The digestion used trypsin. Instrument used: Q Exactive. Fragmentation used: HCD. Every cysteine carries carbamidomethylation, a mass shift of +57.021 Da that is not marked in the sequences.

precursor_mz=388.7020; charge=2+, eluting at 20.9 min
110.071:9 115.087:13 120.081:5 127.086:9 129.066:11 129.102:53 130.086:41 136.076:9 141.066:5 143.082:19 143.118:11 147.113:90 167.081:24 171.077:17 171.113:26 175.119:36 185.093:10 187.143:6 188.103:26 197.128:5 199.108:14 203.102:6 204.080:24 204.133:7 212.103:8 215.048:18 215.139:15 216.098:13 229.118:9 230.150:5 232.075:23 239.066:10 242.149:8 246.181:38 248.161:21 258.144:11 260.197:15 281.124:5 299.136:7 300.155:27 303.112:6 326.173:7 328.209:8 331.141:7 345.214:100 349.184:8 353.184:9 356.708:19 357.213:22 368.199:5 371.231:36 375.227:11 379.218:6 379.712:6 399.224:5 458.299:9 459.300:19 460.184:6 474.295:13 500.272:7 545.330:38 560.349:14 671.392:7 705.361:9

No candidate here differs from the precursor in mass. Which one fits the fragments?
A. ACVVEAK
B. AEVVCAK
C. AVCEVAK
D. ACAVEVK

The peptide is ACAVEVK (D).

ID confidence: 99%
Labelled peaks: 147.113 -> y1, 129.102 -> y1-H2O, 130.086 -> y1-NH3, 545.330 -> y5, 246.181 -> y2, 300.155 -> internal AVE, 204.080 -> a2, 232.075 -> b2, 357.213 -> y3-H2O, 474.295 -> y4, 375.227 -> y3, 705.361 -> y6, 353.184 -> y6++, 331.141 -> internal CAV, 460.184 -> internal CAVE, 303.112 -> b3, 399.224 -> internal AVEV